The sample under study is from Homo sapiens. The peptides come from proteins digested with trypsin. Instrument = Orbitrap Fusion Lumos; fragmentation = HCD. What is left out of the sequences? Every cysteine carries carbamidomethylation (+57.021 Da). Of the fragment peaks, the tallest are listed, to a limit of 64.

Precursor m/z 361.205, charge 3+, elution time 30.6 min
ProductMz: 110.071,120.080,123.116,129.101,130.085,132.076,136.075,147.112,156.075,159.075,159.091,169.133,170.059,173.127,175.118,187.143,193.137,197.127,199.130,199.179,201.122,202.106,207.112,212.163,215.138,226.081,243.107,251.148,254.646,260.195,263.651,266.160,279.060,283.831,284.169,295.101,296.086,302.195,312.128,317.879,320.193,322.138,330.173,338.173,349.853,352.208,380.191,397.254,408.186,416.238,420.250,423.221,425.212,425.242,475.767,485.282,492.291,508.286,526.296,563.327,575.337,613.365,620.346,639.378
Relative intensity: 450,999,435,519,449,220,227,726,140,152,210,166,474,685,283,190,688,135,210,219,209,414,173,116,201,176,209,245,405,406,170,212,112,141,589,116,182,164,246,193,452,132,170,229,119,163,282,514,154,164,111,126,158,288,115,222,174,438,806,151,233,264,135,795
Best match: NQSLLELHK (very strong)
Calculated monoisotopic mass: 1080.5928 Da; Protein: Ferritin heavy chain (FTH1, P02794); Protein positions: 112-120; Taxon: Homo sapiens; Observed mass: 1080.593 Da; Order taken from the database: N1-Q2, S3-L4
Matched peaks:
m/z 110.071: immonium H
m/z 129.101: y1-H2O
m/z 130.085: y1-NH3
m/z 147.112: y1
m/z 199.130: y3 2+
m/z 226.081: b2-NH3
m/z 243.107: b2
m/z 254.646: y4-H2O 2+
m/z 263.651: y4 2+
m/z 266.160: y2-H2O
m/z 284.169: y2
m/z 312.128: b3-H2O
m/z 320.193: y5 2+
m/z 380.191: internal-ELH
m/z 397.254: y3
m/z 420.250: y7 2+
m/z 425.212: b4-H2O
m/z 475.767: y8-NH3 2+
m/z 508.286: y4-H2O
m/z 526.296: y4
m/z 639.378: y5